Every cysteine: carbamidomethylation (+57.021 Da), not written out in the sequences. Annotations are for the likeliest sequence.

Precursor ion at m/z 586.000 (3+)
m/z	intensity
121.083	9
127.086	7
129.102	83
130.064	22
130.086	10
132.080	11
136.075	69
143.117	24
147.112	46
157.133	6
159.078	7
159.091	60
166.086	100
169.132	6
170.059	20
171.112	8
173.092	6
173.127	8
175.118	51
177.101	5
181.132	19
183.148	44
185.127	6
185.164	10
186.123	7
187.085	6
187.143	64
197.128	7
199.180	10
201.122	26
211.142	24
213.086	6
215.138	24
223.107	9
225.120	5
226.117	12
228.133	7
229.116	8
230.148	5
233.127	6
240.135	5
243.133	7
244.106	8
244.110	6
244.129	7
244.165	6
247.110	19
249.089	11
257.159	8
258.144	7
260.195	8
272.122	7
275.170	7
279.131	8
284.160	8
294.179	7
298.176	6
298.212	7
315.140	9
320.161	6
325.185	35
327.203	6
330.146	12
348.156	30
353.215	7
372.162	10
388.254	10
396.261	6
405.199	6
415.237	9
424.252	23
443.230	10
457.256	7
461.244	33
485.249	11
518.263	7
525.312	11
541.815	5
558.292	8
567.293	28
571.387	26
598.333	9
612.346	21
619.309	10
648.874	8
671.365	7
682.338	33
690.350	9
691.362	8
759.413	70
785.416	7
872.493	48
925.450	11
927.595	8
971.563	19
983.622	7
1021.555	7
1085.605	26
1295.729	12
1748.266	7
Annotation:
147.112 y1
275.170 y2
388.254 y3
525.312 y4
612.346 y5
759.413 y6
872.493 y7
971.563 y8
1085.605 y9
1295.729 y11
247.110 b2
348.156 b3
461.244 b4
558.292 b5
785.416 b7
129.102 y1-H2O
130.086 y1-NH3
257.159 y2-H2O
258.144 y2-NH3
284.160 b3-CH4SO
330.146 b3-H2O
443.230 b4-H2O
320.161 a3
325.185 internal PIN
327.203 internal INV
372.162 internal FSH
424.252 internal PINV
485.249 internal IFSH
Sequences that fit:
1. VM[+15.9949]TLPINVIFSHLQK, high
Explained intensity: 36%; Bonds covered: 13 of 14; Protein match: Small nuclear ribonucleoprotein E (PHATRDRAFT_15709, B7G9R9); Taxon: Phaeodactylum tricornutum; Observed mass: 1754.978 Da

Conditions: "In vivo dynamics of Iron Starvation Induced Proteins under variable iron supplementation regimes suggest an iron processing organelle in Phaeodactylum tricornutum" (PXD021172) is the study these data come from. The sample analysed here came from Phaeodactylum tricornutum. Experimental condition: material: cells. Peptides were generated by digestion with trypsin. Instrument for these spectra: Q Exactive Plus.